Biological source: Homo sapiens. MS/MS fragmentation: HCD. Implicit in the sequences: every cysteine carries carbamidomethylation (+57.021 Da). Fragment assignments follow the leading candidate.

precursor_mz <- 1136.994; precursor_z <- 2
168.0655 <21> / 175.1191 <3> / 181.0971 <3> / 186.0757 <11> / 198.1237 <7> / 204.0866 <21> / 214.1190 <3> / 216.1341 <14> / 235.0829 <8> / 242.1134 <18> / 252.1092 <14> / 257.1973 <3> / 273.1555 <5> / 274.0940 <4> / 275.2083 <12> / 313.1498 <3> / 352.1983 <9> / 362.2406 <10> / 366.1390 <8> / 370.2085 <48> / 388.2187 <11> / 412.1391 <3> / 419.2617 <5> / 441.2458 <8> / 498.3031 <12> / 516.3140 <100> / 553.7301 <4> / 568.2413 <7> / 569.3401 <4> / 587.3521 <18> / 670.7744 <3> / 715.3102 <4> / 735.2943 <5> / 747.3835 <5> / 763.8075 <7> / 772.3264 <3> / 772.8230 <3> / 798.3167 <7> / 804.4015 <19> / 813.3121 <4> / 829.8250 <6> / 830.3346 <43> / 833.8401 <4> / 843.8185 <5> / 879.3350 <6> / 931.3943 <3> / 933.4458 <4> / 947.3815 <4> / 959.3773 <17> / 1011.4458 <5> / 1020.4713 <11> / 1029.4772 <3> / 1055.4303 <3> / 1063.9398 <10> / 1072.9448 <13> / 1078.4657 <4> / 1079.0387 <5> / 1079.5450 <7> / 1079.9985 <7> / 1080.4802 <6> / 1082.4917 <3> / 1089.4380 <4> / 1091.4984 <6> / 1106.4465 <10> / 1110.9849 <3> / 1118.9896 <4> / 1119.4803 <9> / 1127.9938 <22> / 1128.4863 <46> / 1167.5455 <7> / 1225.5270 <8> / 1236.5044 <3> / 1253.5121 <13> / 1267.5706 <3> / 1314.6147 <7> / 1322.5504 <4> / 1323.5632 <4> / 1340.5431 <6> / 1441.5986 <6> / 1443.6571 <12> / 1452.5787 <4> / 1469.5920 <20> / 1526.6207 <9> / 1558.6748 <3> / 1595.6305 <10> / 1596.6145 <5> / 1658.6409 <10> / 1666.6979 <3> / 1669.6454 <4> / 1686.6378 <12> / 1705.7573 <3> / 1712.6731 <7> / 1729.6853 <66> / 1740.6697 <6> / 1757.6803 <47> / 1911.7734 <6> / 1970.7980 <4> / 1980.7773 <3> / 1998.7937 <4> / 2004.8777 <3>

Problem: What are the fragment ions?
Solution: y2 (275.2083), y3 (362.2406), y4 (419.2617), y5 (516.3140), y6 (587.3521), y7 (747.3835), y8 (804.4015), y9 (933.4458), y10 (1020.4713), y11 (1167.5455), y12 (1314.6147), y13 (1443.6571), y14 (1558.6748), y15 (1705.7573), y17 2+ (1011.4458), b2 (252.1092), b3 (412.1391), b4 (568.2413), b5 (715.3102), b6 (830.3346), b7 (959.3773), b8 (1106.4465), b9 (1253.5121), b10 (1340.5431), b10 2+ (670.7744), b11 (1469.5920), b11 2+ (735.2943), b12 (1526.6207), b12 2+ (763.8075), b13 (1686.6378), b13 2+ (843.8185), b14 (1757.6803), b14 2+ (879.3350), b16 (1911.7734), b17 (1998.7937), b18 2+ (1063.9398), y2-H2O (257.1973), y5-H2O (498.3031), y6-H2O (569.3401), y17-NH3 (2004.8777), b2-NH3 (235.0829), b6-NH3 (813.3121), b9-NH3 (1236.5044), b10-H2O (1322.5504), b11-NH3 (1452.5787), b14-NH3 (1740.6697), b16-H2O 2+ (947.3815), b17-H2O (1980.7773), b18-NH3 2+ (1055.4303), a9 (1225.5270), a11 (1441.5986), a13 (1658.6409), a14 (1729.6853), a17 (1970.7980), p-H2O 2+ (1127.9938), p-NH3 2+ (1128.4863), int. SK-H2O (198.1237), int. SK (216.1341), int. PGS (242.1134), int. GSK (273.1555), int. APGS (313.1498), int. PGSK (370.2085), b10-H2O isotope (1323.5632)

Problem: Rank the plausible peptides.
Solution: NHCRFDEFFSEGCAPGSKK
Conf.: 99%